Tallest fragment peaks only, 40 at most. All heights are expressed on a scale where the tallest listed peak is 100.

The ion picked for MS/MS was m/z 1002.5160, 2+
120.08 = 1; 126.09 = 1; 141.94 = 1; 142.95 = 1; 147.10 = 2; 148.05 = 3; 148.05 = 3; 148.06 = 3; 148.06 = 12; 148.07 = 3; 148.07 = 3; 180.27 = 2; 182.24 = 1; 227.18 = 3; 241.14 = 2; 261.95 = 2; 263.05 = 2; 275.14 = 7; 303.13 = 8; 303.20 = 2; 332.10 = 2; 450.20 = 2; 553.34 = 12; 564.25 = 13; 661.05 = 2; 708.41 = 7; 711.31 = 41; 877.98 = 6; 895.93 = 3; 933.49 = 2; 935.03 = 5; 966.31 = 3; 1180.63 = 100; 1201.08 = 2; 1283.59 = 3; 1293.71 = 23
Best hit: [+26.0157]-EFFNFLPLSSQDPAPIR
How sure: low, 40%
Explained peaks:
  120.08 imm F
  275.14 a2
  303.13 b2
  450.20 b3
  553.34 y5
  564.25 b4
  711.31 b5
  1180.63 y11
  1293.71 y12

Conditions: Derived from Mus musculus. Experimental condition: material: CD4+ effector T cells; extract: Strep-Tactin affinity purification of PD-1 complexes. Digestion was done with trypsin. These spectra were measured on Orbitrap Fusion Lumos. Fragments with a clear isotope pattern were recalculated as singly charged ions.